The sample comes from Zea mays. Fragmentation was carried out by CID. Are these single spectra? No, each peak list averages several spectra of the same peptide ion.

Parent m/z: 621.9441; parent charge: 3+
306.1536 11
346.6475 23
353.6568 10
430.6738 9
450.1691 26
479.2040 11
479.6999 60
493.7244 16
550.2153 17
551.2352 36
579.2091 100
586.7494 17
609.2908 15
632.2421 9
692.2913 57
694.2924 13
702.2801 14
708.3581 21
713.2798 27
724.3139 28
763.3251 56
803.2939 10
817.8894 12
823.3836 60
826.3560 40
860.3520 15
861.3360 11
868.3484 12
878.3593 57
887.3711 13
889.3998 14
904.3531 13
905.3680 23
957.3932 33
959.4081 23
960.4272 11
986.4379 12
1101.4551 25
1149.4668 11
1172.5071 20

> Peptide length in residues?
It contains 15 residues.

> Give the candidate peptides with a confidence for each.
1) DPPREEVYDAIEDC(cam)R (0.99)

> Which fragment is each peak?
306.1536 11 none
346.6475 23 y(5)^2
353.6568 10 b(6)-H2O^2
430.6738 9 y(7)-H2O^2
450.1691 26 y(3)
479.2040 11 none
479.6999 60 none
493.7244 16 b(8)^2
550.2153 17 none
551.2352 36 b(9)^2
579.2091 100 y(4)
586.7494 17 b(10)^2
609.2908 15 internal PPREE
632.2421 9 none
692.2913 57 y(5)
694.2924 13 none
702.2801 14 none
708.3581 21 internal PPREEV
713.2798 27 none
724.3139 28 b(6)
763.3251 56 y(6)
803.2939 10 none
817.8894 12 none
823.3836 60 b(7)
826.3560 40 y(13)^2
860.3520 15 y(7)-H2O
861.3360 11 y(7)-NH3
868.3484 12 none
878.3593 57 y(7)
887.3711 13 none
889.3998 14 none
904.3531 13 none
905.3680 23 none
957.3932 33 none
959.4081 23 none
960.4272 11 none
986.4379 12 b(8)
1101.4551 25 b(9)
1149.4668 11 none
1172.5071 20 b(10)

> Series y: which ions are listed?
y3, y4, y5, y6, y7 and y13.

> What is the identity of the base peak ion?
m/z 579.2091: y(4), the last 4 residues (EDCR), charge 1+.